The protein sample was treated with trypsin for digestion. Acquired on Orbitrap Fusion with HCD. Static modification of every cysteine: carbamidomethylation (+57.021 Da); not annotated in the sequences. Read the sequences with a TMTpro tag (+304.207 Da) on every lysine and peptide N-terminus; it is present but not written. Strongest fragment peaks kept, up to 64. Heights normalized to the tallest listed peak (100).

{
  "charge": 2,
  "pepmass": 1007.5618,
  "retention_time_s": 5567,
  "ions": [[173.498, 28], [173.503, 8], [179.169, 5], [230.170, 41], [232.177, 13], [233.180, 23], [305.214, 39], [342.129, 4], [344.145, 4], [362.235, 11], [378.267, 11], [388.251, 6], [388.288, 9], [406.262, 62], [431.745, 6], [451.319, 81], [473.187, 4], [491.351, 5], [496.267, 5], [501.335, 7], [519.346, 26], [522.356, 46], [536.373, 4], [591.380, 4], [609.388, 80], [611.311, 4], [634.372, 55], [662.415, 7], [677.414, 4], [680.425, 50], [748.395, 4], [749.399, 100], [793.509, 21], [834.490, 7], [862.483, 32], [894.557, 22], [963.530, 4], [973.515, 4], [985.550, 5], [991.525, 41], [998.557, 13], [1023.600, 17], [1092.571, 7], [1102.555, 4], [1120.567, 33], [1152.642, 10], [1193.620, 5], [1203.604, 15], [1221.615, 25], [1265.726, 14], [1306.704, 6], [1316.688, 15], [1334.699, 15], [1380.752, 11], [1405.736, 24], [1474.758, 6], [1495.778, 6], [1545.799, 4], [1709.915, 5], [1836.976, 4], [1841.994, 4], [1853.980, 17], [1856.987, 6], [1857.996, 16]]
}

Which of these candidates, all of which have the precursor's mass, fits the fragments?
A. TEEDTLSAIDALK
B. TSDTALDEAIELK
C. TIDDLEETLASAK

Select C (TIDDLEETLASAK).

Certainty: 0.99
What each peak is: 305.214 (intact tag), 344.145 (IDD internal), 378.267 (a1), 406.262 (b1), 451.319 (y1), 473.187 (DDLE internal), 491.351 (a2), 501.335 (b2-H2O), 519.346 (b2), 522.356 (y2), 591.380 (y3-H2O), 609.388 (y3), 634.372 (b3), 662.415 (y4-H2O), 680.425 (y4), 748.395 (y11(2+)), 749.399 (b4), 793.509 (y5), 834.490 (a5), 862.483 (b5), 894.557 (y6), 963.530 (a6), 973.515 (b6-H2O), 991.525 (b6), 998.557 (p-H2O(2+)), 1023.600 (y7), 1092.571 (a7), 1102.555 (b7-H2O), 1120.567 (b7), 1152.642 (y8), 1193.620 (a8), 1203.604 (b8-H2O), 1221.615 (b8), 1265.726 (y9), 1306.704 (a9), 1316.688 (b9-H2O), 1334.699 (b9), 1380.752 (y10), 1405.736 (b10), 1474.758 (b11-H2O), 1495.778 (y11), 1545.799 (b12-H2O)